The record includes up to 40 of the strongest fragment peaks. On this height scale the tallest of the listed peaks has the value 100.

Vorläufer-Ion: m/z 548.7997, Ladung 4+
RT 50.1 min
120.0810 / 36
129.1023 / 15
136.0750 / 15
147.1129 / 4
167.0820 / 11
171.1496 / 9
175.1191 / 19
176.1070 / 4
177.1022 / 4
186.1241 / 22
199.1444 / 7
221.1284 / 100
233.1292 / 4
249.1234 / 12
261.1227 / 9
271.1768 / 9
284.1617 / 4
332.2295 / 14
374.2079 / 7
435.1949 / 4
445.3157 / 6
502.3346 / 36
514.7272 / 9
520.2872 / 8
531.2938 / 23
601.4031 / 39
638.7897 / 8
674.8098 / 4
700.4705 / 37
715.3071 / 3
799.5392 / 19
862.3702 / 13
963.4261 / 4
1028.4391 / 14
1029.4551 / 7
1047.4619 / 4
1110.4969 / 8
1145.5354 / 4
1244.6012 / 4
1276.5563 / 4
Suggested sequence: TFYGLHEDFPSVVVVGLGKK (firm)
Modified residues: none
Formula: C104H158N24O28
Precursor error: +0.9 ppm
Cleavages seen: 10 of 19
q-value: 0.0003
Protein match: Cytosol aminopeptidase (LAP3, P00727)
Residues: 85-104
Taxon: Bos taurus
Observed mass: 2191.170 Da
Residues the ladder does not order: T1-F2, Y3-D8, P10-V12, G18-K19
Peak identities:
120.0810 / 36 immonium F
129.1023 / 15 y1-18
136.0750 / 15 immonium Y
147.1129 / 4 y1
167.0820 / 11 unknown
171.1496 / 9 VV-28 internal
175.1191 / 19 unknown
176.1070 / 4 unknown
177.1022 / 4 unknown
186.1241 / 22 GK internal
199.1444 / 7 VV internal
221.1284 / 100 a2
233.1292 / 4 unknown
249.1234 / 12 b2
261.1227 / 9 unknown
271.1768 / 9 unknown
284.1617 / 4 PSV internal
332.2295 / 14 y3
374.2079 / 7 unknown
435.1949 / 4 unknown
445.3157 / 6 y4
502.3346 / 36 y5
514.7272 / 9 unknown
520.2872 / 8 unknown
531.2938 / 23 unknown
601.4031 / 39 y6
638.7897 / 8 b11-18^2+
674.8098 / 4 unknown
700.4705 / 37 y7
715.3071 / 3 unknown
799.5392 / 19 y8
862.3702 / 13 unknown
963.4261 / 4 b8
1028.4391 / 14 unknown
1029.4551 / 7 unknown
1047.4619 / 4 unknown
1110.4969 / 8 b9
1145.5354 / 4 unknown
1244.6012 / 4 unknown
1276.5563 / 4 b11-18

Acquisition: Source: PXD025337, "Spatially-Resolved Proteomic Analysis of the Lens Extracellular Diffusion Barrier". Species of origin: Bos taurus. Recorded for this sample: material: lens cortex (laser capture microdissected). Digested with trypsin. The spectra come from Q Exactive Plus, and fragmentation was by HCD.